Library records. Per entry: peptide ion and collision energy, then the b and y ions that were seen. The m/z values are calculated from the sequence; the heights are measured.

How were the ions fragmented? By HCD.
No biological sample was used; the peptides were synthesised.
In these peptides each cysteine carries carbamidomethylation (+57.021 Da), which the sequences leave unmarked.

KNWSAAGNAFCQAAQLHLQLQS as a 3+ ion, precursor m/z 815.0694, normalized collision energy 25
106.050	7	y1
234.108	46	y2
347.193	19	y3
415.201	10	b8²⁺
450.720	24	b9²⁺
475.251	7	y4
524.254	7	b10²⁺
587.294	9	b5
604.269	10	b11²⁺
658.331	10	b6
668.299	17	b12²⁺
703.817	30	b13²⁺
725.394	16	y6
739.336	12	b14²⁺
829.395	10	b8
838.478	14	y7
859.907	13	b16²⁺
900.432	39	b9
928.436	22	b17²⁺
928.957	8	y17²⁺
966.537	10	y8
984.979	26	b18²⁺
1037.574	19	y9
1047.501	29	b10
1049.008	100	b19²⁺
1105.550	74	b20²⁺
1108.611	18	y10

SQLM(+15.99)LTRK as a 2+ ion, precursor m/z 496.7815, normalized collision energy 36
147.113	14	y1
216.098	100	b2
303.214	9	y2
329.182	16	b3
332.694	7	y5²⁺
404.262	22	y3
476.217	2	b4
517.346	48	y4
664.381	34	y5
777.465	42	y6
846.450	2	b7

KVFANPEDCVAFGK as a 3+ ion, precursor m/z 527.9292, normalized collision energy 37
147.113	22	y1
204.134	88	y2
228.171	8	b2
280.663	3	b5²⁺
329.190	3	b6²⁺
351.203	100	y3
375.239	17	b3
422.240	100	y4
446.276	30	b4
511.734	20	y9²⁺
521.308	30	y5
560.319	56	b5
657.372	3	b6
681.339	25	y6
786.414	5	b7
796.366	58	y7
901.441	6	b8
925.408	12	y8
1022.461	5	y9
1061.472	3	b9

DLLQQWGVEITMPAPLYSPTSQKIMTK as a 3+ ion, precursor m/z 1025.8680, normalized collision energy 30
147.113	9	y1
229.118	100	b2
248.160	13	y2
342.202	57	b3
379.201	14	y3
470.261	29	b4
492.285	12	y4
517.289	9	y9²⁺
560.805	4	y10²⁺
598.320	31	b5
620.380	8	y5
642.335	15	y11²⁺
698.879	2	y12²⁺
747.405	64	y13²⁺
782.924	2	y14²⁺
784.399	32	b6
831.450	56	y15²⁺
835.471	9	y7
841.420	14	b7
896.969	18	y16²⁺
936.518	7	y8
940.489	16	b8
947.494	9	y17²⁺
1004.036	9	y18²⁺
1033.571	50	y9
1068.558	8	y19²⁺
1069.531	26	b9
1120.603	49	y10
1146.603	8	y21²⁺
1239.642	10	y22²⁺
1283.663	31	y11
1396.750	3	y12
1414.722	3	b25²⁺
1493.803	40	y13
1661.893	50	y15

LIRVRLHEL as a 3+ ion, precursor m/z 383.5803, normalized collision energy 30
132.102	14	y1
227.175	3	b2
319.727	12	b5²⁺
376.269	4	b6²⁺
383.277	3	b3
444.798	100	b7²⁺
461.783	3	y7²⁺
509.319	34	b8²⁺
518.325	49	y8²⁺
751.530	3	b6

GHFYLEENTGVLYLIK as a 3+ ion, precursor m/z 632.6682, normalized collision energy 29
147.113	37	y1
195.088	57	b2
260.197	25	y2
325.218	2	y5²⁺
342.156	42	b3
373.281	23	y3
374.177	2	b6²⁺
438.698	3	b7²⁺
453.787	1	y8²⁺
505.219	38	b4
536.344	48	y4
546.243	13	b9²⁺
618.303	52	b5
649.428	86	y5
747.346	64	b6
748.497	33	y6
805.518	100	y7
876.389	43	b7
906.566	29	y8
990.432	24	b8
1020.609	11	y9
1148.501	9	b10
1247.569	3	b11

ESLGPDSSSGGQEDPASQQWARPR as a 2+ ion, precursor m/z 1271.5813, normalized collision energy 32
175.119	2	y1
272.172	9	y2
685.389	1	y5
773.331	2	b8
813.393	2	y14²⁺
841.903	2	y15²⁺
885.419	2	y16²⁺
928.935	1	y17²⁺
972.451	52	y18²⁺
974.406	1	b11
1078.491	2	y20²⁺
1102.465	2	b12
1107.002	3	y21²⁺
1163.544	3	y22²⁺
1196.628	100	y10
1207.060	9	y23²⁺
1231.507	1	b13
1346.534	20	b14

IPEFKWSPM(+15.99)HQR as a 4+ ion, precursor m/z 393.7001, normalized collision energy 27
175.119	4	y1
211.144	1	b2
220.622	1	y3²⁺
303.178	7	y2
342.666	20	y5²⁺
386.182	8	y6²⁺
411.538	1	y9³⁺
440.236	14	y3
479.222	6	y7²⁺
486.903	100	y11³⁺
543.269	10	y8²⁺
587.272	4	y4
616.803	25	y9²⁺
681.325	18	y10²⁺
684.325	14	y5
771.357	11	y6
957.436	10	y7